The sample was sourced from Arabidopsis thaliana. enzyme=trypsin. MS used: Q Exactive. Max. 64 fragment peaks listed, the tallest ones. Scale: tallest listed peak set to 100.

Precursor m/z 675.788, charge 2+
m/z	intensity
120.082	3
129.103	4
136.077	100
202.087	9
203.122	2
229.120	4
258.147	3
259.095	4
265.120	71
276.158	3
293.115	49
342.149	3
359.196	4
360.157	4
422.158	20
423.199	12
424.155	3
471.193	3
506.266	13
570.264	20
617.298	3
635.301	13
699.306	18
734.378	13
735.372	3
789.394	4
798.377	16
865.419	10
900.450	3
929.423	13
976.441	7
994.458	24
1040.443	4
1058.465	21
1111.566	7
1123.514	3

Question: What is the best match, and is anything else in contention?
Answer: YEEMVEFM(ox)EK
Confidence: firm, 99%

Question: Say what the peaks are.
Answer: 120.082 is imm(F) | 129.103 is y1-H2O+ | 136.077 is imm(Y) | 229.120 is VE internal | 258.147 is y2-H2O+ | 259.095 is EE internal | 265.120 is a2+ | 276.158 is y2+ | 293.115 is b2+ | 359.196 is y3-CH4SO+ | 422.158 is b3+ | 423.199 is y3+ | 424.155 is EFM(ox) internal | 506.266 is y4-CH4SO+ | 570.264 is y4+ | 699.306 is y5+ | 734.378 is y6-CH4SO+ | 798.377 is y6+ | 865.419 is y7-CH4SO+ | 929.423 is y7+ | 994.458 is y8-CH4SO+ | 1040.443 is y8-H2O+ | 1058.465 is y8+ | 1123.514 is y9-CH4SO+

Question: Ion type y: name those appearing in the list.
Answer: y2, y3, y4, y5, y6, y7 and y8.